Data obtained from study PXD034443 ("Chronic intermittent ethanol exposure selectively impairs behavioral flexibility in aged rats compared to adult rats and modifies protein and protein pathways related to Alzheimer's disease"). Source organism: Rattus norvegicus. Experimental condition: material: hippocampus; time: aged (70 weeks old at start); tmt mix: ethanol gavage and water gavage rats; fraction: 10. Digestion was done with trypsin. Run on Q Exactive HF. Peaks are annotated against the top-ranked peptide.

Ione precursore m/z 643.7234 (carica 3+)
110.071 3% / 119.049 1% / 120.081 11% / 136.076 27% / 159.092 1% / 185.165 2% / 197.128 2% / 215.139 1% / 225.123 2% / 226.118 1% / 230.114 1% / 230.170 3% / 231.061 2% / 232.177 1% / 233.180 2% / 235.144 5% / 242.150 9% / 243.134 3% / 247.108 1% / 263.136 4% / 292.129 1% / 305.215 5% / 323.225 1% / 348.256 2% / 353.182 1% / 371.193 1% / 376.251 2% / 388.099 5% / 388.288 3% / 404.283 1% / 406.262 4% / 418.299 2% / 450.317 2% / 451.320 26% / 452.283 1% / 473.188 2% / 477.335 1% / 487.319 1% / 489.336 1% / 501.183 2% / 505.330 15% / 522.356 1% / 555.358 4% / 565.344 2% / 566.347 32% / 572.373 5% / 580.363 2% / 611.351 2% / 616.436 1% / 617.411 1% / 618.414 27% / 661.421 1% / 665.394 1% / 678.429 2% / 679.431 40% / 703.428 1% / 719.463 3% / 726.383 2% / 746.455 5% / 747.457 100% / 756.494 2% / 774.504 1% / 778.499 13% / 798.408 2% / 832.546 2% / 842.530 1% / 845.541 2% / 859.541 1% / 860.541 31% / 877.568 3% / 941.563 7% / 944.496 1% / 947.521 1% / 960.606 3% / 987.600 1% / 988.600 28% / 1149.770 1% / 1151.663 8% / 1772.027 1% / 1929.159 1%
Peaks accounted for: [(451.320, "y1"), (566.347, "y2"), (679.431, "y3"), (778.499, "y4"), (941.563, "y5"), (406.262, "b1"), (505.330, "b2"), (618.414, "b3"), (747.457, "b4"), (860.541, "b5"), (988.600, "b6"), (1151.663, "b7"), (661.421, "y3-H2O"), (487.319, "b2-H2O"), (842.530, "b5-H2O"), (477.335, "a2"), (719.463, "a4"), (832.546, "a5"), (960.606, "a6"), (1929.159, "prec"), (215.139, "int LE-CO"), (225.123, "int LE-H2O"), (242.150, "int LQ"), (243.134, "int LE"), (292.129, "int QY"), (353.182, "int ELQ-H2O"), (371.193, "int ELQ"), (136.076, "immonium Y"), (305.215, "whole tag")]
Best hit: [+304.2071]-TVLELQYVLDK[+304.2071]
How sure: 99%
Modified residues: a TMTpro tag on the N-terminus and a TMTpro tag on K11 | Calculated monoisotopic mass: 1928.1480 Da | Precursor mass error: +0.2 ppm | Intensity explained: 78% | Backbone bonds with an ion: 10 of 10 | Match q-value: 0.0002 | Order taken from the database: none